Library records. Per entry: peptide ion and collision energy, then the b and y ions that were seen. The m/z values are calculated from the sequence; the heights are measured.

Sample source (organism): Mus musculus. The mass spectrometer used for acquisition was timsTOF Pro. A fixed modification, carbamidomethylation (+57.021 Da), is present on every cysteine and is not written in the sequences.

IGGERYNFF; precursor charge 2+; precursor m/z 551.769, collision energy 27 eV
{313.155, 66%} = y2,
{357.177, 18%} = b4,
{427.198, 28%} = y3,
{513.278, 24%} = b5,
{590.261, 21%} = y4,
{676.341, 27%} = b6,
{746.362, 25%} = y5,
{790.384, 92%} = b7,
{932.426, 64%} = y7,
{937.453, 45%} = b8,
{989.448, 100%} = y8

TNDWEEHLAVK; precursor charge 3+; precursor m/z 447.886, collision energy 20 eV
{317.218, 25%} = y3,
{331.125, 29%} = b3,
{348.706, 41%} = y6(2+),
{413.227, 48%} = y7(2+),
{430.302, 16%} = y4,
{506.267, 61%} = y8(2+),
{563.780, 100%} = y9(2+),
{567.361, 30%} = y5,
{620.801, 78%} = y10(2+),
{646.247, 27%} = b5,
{696.404, 33%} = y6,
{775.289, 43%} = b6,
{825.446, 10%} = y7,
{912.348, 22%} = b7,
{1011.526, 15%} = y8,
{1096.469, 27%} = b9

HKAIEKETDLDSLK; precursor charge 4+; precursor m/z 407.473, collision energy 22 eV
{337.198, 34%} = b3,
{345.687, 51%} = y6(2+),
{347.229, 45%} = y3,
{354.214, 57%} = b6(2+),
{418.735, 66%} = b7(2+),
{450.282, 34%} = b4,
{462.256, 81%} = y4,
{469.259, 63%} = b8(2+),
{524.780, 79%} = y9(2+),
{526.772, 100%} = b9(2+),
{575.340, 37%} = y5,
{579.325, 25%} = b5,
{583.314, 59%} = b10(2+),
{589.301, 53%} = y10(2+),
{640.828, 56%} = b11(2+),
{645.843, 35%} = y11(2+),
{684.344, 51%} = b12(2+),
{690.367, 33%} = y6,
{707.420, 25%} = b6,
{791.415, 14%} = y7,
{836.462, 26%} = b7,
{920.457, 46%} = y8,
{1052.537, 32%} = b9

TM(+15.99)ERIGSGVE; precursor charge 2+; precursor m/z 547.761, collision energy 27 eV
{378.133, 16%} = b3,
{391.182, 18%} = y4,
{448.204, 55%} = y5,
{534.234, 53%} = b4,
{561.288, 44%} = y6,
{647.318, 29%} = b5,
{704.340, 46%} = b6,
{717.389, 16%} = y7,
{791.372, 21%} = b7,
{846.432, 69%} = y8,
{848.393, 100%} = b8,
{947.461, 51%} = b9,
{993.467, 16%} = y9

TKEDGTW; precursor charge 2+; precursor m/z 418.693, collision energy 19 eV
{306.145, 26%} = y2,
{359.193, 41%} = b3,
{474.219, 23%} = b4,
{478.193, 30%} = y4,
{531.241, 30%} = b5,
{607.236, 29%} = y5,
{632.289, 100%} = b6,
{735.331, 23%} = y6

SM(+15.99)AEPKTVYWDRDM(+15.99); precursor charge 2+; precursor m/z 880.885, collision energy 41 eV
{306.112, 100%} = b3,
{435.154, 95%} = b4,
{437.181, 53%} = y3,
{552.208, 32%} = y4,
{660.302, 27%} = b6,
{738.288, 18%} = y5,
{761.350, 22%} = b7,
{860.418, 52%} = b8,
{901.351, 56%} = y6,
{1000.419, 38%} = y7,
{1101.467, 21%} = y8

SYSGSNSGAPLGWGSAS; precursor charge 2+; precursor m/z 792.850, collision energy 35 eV
{321.140, 29%} = y4,
{338.135, 26%} = b3,
{482.188, 31%} = b5,
{507.220, 15%} = y5,
{564.241, 38%} = y6,
{596.231, 23%} = b6,
{677.325, 17%} = y7,
{683.263, 19%} = b7,
{740.285, 24%} = b8,
{774.378, 100%} = y8,
{811.322, 40%} = b9,
{845.415, 20%} = y9,
{902.437, 31%} = y10,
{908.374, 16%} = b10,
{989.469, 29%} = y11,
{1021.458, 5%} = b11,
{1078.480, 4%} = b12,
{1103.512, 4%} = y12

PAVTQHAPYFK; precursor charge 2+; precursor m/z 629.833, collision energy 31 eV
{369.213, 51%} = b4,
{497.272, 63%} = b5,
{554.297, 100%} = y4,
{625.334, 69%} = y5,
{634.331, 80%} = b6,
{705.368, 73%} = b7,
{762.393, 55%} = y6,
{802.421, 29%} = b8,
{890.452, 49%} = y7,
{965.484, 35%} = b9,
{991.500, 79%} = y8,
{1090.568, 43%} = y9

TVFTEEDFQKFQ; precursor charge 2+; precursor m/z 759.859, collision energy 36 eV
{348.192, 38%} = b3,
{422.240, 91%} = y3,
{449.239, 44%} = b4,
{550.298, 31%} = y4,
{578.282, 67%} = b5,
{697.367, 43%} = y5,
{707.325, 53%} = b6,
{812.394, 100%} = y6,
{822.352, 42%} = b7,
{941.436, 68%} = y7,
{969.420, 36%} = b8,
{1070.479, 42%} = y8,
{1097.479, 12%} = b9

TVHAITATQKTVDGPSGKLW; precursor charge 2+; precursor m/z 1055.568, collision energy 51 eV
{338.182, 67%} = b3,
{409.219, 50%} = b4,
{522.303, 100%} = b5,
{687.382, 31%} = y6,
{694.388, 24%} = b7,
{744.404, 20%} = y7,
{795.436, 56%} = b8,
{859.431, 22%} = y8,
{1059.547, 76%} = y10

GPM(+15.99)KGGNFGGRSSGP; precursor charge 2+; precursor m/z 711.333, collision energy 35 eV
{430.212, 98%} = b4,
{560.279, 75%} = y6,
{617.300, 88%} = y7,
{764.369, 79%} = y8,
{878.411, 81%} = y9,
{935.433, 19%} = y10,
{992.454, 100%} = y11,
{1075.510, 85%} = b11

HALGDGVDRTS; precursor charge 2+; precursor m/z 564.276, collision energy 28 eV
{322.187, 45%} = b3,
{363.199, 100%} = y3,
{478.226, 61%} = y4,
{494.236, 56%} = b5,
{551.257, 45%} = b6,
{634.315, 98%} = y6,
{650.326, 60%} = b7,
{749.342, 25%} = y7,
{765.353, 12%} = b8,
{806.364, 68%} = y8,
{919.448, 90%} = y9,
{921.454, 31%} = b9,
{990.485, 35%} = y10

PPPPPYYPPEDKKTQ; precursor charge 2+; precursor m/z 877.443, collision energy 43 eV
{376.219, 100%} = y3,
{504.314, 81%} = y4,
{619.341, 51%} = y5,
{649.334, 79%} = b6,
{812.398, 59%} = b7,
{845.436, 62%} = y7,
{942.489, 71%} = y8

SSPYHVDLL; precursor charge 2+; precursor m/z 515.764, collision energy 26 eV
{360.213, 33%} = y3,
{459.281, 4%} = y4,
{572.246, 25%} = b5,
{596.340, 25%} = y5,
{671.315, 27%} = b6,
{759.404, 30%} = y6,
{786.342, 35%} = b7,
{856.456, 100%} = y7,
{899.426, 37%} = b8,
{943.488, 36%} = y8